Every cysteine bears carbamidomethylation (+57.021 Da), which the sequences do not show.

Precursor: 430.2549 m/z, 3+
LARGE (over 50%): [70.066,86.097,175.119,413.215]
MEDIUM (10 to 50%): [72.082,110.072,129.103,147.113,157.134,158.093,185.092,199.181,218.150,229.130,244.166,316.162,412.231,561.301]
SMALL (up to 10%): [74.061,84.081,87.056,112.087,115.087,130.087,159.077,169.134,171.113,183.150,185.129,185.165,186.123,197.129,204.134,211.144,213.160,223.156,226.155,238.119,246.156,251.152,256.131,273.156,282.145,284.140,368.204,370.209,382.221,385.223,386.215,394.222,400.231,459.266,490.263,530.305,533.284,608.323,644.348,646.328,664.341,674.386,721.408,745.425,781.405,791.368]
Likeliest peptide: LIPLAHNAGAVGR
Estimated probability: 0.90
Modifications: none; Monoisotopic mass: 1287.7412 Da; Mass error: +1.3 ppm; Explained intensity: 50%; Bonds covered: 5 of 12; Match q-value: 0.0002; Protein's organism: Streptomyces rimosus; Measured neutral mass: 1287.743 Da; Order not shown by the fragments: L1-A5, G9-G12
Identified fragments: 70.066: immonium P, 72.082: immonium V, 86.097: immonium L/I, 87.056: immonium N, 110.072: immonium H, 112.087: immonium R-NH3, 157.134: int LA-CO, 158.093: y(1)-NH3, 171.113: int AV, 175.119: y(1), 183.150: int IP-CO, 185.129: int LA, 199.181: a(2), 211.144: int IP, 385.223: y(4)-NH3, 459.266: y(5), 530.305: y(6), 533.284: int PLAHN, 644.348: y(7), 781.405: y(8)

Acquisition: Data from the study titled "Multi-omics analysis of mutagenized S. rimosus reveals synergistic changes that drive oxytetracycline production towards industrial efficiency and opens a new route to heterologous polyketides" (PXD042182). The origin of the sample is Streptomyces rimosus subsp. rimosus. Recorded for this sample: material: cells. Protease for the digest: trypsin. Mass spectrometer used: Q Exactive HF. Charge deconvolution was applied to those fragments whose charge was readable.